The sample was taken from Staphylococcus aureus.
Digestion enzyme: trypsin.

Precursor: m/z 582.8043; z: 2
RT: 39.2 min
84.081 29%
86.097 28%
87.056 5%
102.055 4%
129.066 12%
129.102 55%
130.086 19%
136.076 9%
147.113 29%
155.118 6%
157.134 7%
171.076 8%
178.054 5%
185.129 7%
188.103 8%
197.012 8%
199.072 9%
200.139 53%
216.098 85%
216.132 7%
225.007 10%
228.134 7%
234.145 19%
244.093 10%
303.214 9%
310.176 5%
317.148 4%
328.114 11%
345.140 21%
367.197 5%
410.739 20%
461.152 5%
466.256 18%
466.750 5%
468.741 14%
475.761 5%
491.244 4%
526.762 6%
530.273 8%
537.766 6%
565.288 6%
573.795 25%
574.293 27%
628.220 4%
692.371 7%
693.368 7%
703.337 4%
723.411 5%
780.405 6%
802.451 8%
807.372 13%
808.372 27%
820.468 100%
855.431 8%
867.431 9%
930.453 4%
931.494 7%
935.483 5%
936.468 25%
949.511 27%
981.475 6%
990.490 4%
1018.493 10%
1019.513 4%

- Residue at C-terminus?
  Lysine, written K.

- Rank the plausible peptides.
  TNEPTRVGYK
Assignment confidence: firm, 99%

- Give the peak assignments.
  y7 820.468
b2 216.098
y1-H2O 129.102
immonium K-NH3 84.081
y1 147.113
y8 949.511
prec-NH3++ 574.293
prec-H2O++ 573.795
b3 345.140
y7++ 410.739
y1-NH3 130.086
y8-H2O++ 466.256
b3-NH3 328.114
int(NE) 244.093
b9 1018.493
b2-NH3 199.072
immonium Y 136.076
y7-H2O 802.451
a2 188.103
b8 855.431
y8-H2O 931.494
b7-H2O 780.405
y3 367.197
y6 723.411
immonium N 87.056
y2 310.176
immonium E 102.055
a3 317.148